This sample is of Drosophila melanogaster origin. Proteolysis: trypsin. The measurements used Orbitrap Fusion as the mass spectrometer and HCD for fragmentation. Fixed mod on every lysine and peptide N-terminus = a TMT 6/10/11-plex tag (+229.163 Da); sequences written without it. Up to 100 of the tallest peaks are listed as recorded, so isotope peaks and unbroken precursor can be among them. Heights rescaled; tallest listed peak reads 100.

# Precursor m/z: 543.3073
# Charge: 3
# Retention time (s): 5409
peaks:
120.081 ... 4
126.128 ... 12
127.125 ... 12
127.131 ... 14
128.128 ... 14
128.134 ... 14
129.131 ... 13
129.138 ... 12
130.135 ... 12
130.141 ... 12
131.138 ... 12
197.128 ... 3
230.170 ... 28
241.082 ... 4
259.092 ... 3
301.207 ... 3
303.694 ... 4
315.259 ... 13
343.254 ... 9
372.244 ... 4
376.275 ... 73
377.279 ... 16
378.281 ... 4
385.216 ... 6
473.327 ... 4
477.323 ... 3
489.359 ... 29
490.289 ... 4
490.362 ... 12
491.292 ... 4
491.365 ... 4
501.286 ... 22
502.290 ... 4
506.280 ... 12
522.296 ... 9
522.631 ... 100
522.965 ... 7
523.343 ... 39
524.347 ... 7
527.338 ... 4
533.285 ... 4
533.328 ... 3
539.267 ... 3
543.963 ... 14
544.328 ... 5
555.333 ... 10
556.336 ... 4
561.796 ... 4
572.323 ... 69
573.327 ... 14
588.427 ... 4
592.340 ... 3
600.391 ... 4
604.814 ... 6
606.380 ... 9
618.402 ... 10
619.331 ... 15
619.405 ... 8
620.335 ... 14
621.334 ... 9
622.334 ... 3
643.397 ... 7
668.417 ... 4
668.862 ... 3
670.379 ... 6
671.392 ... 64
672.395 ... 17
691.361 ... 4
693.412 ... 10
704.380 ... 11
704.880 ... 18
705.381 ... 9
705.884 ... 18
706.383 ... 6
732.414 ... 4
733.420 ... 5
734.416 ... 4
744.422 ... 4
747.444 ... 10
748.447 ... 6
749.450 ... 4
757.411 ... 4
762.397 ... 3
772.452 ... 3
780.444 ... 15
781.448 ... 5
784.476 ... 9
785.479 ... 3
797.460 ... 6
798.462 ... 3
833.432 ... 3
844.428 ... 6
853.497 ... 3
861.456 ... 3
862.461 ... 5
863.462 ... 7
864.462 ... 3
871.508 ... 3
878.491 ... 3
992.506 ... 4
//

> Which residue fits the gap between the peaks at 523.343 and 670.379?
The interval measures 147.036 and matches methionine (M) with oxidation, residue mass 147.035.

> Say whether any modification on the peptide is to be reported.
Yes. Mods: oxidation on M9.

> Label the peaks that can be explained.
m/z 120.081: imm(F)
m/z 126.128: reporter
m/z 127.125: reporter
m/z 127.131: reporter
m/z 128.128: reporter
m/z 128.134: reporter
m/z 129.131: reporter
m/z 129.138: reporter
m/z 130.135: reporter
m/z 130.141: reporter
m/z 131.138: reporter
m/z 230.170: tag ion
m/z 301.207: b1
m/z 372.244: b2
m/z 376.275: y1
m/z 377.279: y1+i
m/z 378.281: y1+2i
m/z 501.286: b3
m/z 502.290: b3+i
m/z 523.343: y2
m/z 524.347: y2+i
m/z 544.328: a4
m/z 572.323: b4
m/z 573.327: b4+i
m/z 606.380: y3-CH4SO
m/z 643.397: a5
m/z 670.379: y3
m/z 671.392: b5
m/z 672.395: b5+i
m/z 693.412: y4-CH4SO
m/z 757.411: y4
m/z 780.444: y5-CH4SO
m/z 781.448: y5-CH4SO+i
m/z 784.476: b6
m/z 785.479: b6+i
m/z 853.497: b7-H2O
m/z 871.508: b7

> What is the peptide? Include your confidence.
- AAEAVLSSM[Oxidation]FK: 99%

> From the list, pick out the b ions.
b1, b2, b3, b4, b5, b6 and b7.

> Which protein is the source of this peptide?
Uncharacterized protein, isoform E (Dmel\CG12814, A0A0B4KFK4), residues 230 to 240 (not unique: other genes encoding it, 1).

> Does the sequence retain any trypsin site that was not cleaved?
No site was missed.